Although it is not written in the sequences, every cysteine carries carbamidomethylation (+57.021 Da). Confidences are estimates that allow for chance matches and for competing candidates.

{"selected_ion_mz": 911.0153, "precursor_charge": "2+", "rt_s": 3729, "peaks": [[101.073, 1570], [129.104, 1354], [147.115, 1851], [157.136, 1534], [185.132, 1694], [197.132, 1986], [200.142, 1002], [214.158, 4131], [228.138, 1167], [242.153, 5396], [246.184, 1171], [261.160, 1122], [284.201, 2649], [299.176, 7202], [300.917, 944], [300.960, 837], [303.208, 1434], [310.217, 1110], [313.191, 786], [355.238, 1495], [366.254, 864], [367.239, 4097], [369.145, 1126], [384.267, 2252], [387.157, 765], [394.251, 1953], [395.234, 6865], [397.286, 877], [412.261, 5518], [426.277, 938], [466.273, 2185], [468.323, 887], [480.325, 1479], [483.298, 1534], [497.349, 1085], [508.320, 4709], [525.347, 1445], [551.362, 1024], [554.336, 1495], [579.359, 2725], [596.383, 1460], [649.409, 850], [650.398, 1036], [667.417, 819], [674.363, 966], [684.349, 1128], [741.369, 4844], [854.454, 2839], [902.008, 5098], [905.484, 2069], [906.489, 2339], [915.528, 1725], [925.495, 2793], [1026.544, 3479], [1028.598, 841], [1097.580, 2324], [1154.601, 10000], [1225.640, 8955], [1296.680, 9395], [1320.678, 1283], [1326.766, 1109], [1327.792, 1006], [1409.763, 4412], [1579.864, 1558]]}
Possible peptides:
  QLGLLAAGATAIGSMYGVK, probability 0.99
Modifications: none | Bonds covered: 16 of 18 | Residues the ladder does not order: Q1-L2, S14-M15
Matched peaks: 101.073 is a1, 129.104 is y1-H2O, 147.115 is y1, 157.136 is internal LA-CO, 185.132 is internal LA, 214.158 is a2, 242.153 is b2, 246.184 is y2, 284.201 is internal LGL, 299.176 is b3, 303.208 is y3, 313.191 is internal LAAG, 355.238 is internal GLLA, 384.267 is a4, 394.251 is b4-H2O, 395.234 is b4-NH3, 397.286 is internal LGLL, 412.261 is b4, 466.273 is y4, 497.349 is a5, 508.320 is b5-NH3, 525.347 is b5, 579.359 is b6-NH3, 596.383 is b6, 649.409 is b7-H2O, 650.398 is b7-NH3, 667.417 is b7, 684.349 is y6, 741.369 is y7, 854.454 is y8, 902.008 is prec-H2O^2, 925.495 is y9, 1026.544 is y10, 1097.580 is y11, 1154.601 is y12, 1225.640 is y13, 1296.680 is y14, 1409.763 is y15, 1579.864 is y17

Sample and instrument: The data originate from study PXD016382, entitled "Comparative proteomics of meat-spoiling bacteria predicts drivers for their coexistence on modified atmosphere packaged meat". Conditions of this sample: material: bacterial cells; medium: meat simulation medium; time: exponential growth phase. Digestion enzyme: trypsin. How were the spectra acquired? On Q Exactive HF-X, using HCD.